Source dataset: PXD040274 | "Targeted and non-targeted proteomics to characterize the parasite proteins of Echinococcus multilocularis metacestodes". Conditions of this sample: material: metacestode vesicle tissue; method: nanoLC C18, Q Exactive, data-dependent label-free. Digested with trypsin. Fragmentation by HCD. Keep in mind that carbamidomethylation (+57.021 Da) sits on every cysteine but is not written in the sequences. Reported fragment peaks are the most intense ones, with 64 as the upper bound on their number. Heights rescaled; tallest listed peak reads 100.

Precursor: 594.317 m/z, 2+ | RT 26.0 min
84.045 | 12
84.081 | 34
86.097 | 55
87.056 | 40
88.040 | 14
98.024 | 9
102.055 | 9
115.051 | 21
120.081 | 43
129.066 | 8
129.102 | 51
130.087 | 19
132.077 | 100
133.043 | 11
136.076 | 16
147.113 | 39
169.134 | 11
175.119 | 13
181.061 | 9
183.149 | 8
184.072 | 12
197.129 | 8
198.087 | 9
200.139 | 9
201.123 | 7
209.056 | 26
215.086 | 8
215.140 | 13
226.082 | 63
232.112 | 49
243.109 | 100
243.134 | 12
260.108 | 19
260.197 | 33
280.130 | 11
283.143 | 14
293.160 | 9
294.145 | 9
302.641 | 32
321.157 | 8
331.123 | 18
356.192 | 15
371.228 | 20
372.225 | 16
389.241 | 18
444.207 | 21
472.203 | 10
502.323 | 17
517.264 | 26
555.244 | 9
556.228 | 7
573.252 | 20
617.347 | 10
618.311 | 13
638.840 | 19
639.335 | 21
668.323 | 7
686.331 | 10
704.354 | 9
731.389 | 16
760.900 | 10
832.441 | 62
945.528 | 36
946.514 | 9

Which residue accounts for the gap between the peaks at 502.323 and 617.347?
The gap is 115.024, which matches aspartate (D), residue mass 115.027.

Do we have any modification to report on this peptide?
The answer is no.

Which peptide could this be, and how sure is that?
1) NQITNDIEIK | 99%

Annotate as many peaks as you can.
imm(E-H2O): 84.045
imm(K-NH3): 84.081
imm(L/I): 86.097
a1: 87.056
imm(D): 88.040
imm(E): 102.055
y1-H2O: 129.102
y1-NH3: 130.087
y1: 147.113
b2-NH3: 226.082
b2: 243.109
y2: 260.197
TND internal: 331.123
b3: 356.192
y3-H2O: 371.228
y3: 389.241
ITND internal: 444.207
NDIE internal: 472.203
y4: 502.323
y5: 617.347
y6: 731.389
y7: 832.441
y8: 945.528

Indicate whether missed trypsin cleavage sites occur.
Zero missed sites.